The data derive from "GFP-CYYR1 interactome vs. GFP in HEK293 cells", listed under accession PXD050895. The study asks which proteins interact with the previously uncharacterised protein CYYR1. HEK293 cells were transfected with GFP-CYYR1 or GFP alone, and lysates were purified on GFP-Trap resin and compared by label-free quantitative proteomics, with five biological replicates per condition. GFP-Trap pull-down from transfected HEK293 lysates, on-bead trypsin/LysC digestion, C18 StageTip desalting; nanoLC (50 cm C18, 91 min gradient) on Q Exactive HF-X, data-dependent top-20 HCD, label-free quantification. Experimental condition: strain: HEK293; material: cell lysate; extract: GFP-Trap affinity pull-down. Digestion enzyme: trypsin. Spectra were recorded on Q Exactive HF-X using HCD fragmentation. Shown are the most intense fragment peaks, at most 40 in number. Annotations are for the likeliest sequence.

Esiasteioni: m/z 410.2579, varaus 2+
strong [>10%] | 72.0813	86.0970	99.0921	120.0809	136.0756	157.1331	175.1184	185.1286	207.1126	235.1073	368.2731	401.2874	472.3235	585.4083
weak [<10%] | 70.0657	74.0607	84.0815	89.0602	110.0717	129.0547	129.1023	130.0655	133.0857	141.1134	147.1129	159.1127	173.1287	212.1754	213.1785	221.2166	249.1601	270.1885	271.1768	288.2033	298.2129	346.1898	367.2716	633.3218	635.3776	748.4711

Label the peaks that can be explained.
mz,ion
175.1184,y1
288.2033,y2
401.2874,y3
472.3235,y4
585.4083,y5
748.4711,y6
235.1073,b2
271.1768,y2-NH3
207.1126,a2
157.1331,internal LA-CO
185.1286,internal LA
298.2129,internal LAL
86.0970,imm. L/I
136.0756,imm. Y

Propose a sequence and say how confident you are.
AYLALLR (secure)

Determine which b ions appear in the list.
b2.